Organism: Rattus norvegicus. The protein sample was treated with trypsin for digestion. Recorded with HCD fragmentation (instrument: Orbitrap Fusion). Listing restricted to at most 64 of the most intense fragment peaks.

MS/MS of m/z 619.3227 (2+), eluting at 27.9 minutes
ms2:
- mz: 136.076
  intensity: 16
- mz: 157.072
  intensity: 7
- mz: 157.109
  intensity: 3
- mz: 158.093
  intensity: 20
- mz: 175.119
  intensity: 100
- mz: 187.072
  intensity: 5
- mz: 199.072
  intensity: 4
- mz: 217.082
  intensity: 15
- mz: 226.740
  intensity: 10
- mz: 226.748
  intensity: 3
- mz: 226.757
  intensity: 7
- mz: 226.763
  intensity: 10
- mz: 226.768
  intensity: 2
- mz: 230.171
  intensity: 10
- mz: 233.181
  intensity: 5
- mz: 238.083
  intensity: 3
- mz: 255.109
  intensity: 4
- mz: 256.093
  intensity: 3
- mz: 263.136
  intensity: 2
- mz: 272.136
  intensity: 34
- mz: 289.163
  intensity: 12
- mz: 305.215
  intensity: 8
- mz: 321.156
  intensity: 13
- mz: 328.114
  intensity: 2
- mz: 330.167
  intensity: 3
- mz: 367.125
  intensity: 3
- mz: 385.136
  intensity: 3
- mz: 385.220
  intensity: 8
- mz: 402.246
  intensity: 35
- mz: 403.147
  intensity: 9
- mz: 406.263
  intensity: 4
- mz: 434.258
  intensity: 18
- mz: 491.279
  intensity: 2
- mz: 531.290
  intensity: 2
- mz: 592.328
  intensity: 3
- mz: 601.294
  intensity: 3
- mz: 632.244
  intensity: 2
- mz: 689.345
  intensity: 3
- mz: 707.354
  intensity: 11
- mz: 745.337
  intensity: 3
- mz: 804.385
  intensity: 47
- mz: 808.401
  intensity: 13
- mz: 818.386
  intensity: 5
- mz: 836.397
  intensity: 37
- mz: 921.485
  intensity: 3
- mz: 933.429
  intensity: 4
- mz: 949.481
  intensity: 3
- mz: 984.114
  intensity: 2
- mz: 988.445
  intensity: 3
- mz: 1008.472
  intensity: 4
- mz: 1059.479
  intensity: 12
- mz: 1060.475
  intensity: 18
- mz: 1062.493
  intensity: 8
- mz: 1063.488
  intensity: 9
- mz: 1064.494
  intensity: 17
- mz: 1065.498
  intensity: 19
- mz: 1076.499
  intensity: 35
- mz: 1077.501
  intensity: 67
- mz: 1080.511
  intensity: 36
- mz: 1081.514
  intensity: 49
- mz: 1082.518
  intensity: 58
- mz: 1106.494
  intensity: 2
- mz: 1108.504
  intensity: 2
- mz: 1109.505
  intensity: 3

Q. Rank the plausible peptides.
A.
1) (tmtpro)-EGESEINR: very high, 99%

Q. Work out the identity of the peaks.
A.
175.12: y1 +R
289.16: y2 +N
402.25: y3 +I
531.29: y4 +E
804.39: y7 +GES
434.26: b1 +(tmtpro)-E
491.28: b2 +G
707.35: b4 +ES
836.40: b5 +E
949.48: b6 +I
157.11: y1-H2O
158.09: y1-NH3
272.14: y2-NH3
385.22: y3-NH3
601.29: y5-NH3
689.35: b4-H2O
818.39: b5-H2O
406.26: a1
592.33: a3
808.40: a5
921.49: a6
187.07: internal GE
199.07: internal ES-H2O
217.08: internal ES
330.17: internal SEI
403.15: internal GESE
305.22: tag ion

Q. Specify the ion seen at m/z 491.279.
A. Ion b2 is the peak at m/z 491.279: the first 2 residues (EG), charge 1+.

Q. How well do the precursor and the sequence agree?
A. Expected m/z 619.3208; deviation +3.0 ppm.

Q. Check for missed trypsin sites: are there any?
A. None present.

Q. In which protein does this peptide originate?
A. Cytoskeleton-associated protein 4 (Ckap4, D3ZH41), residues 171 to 178.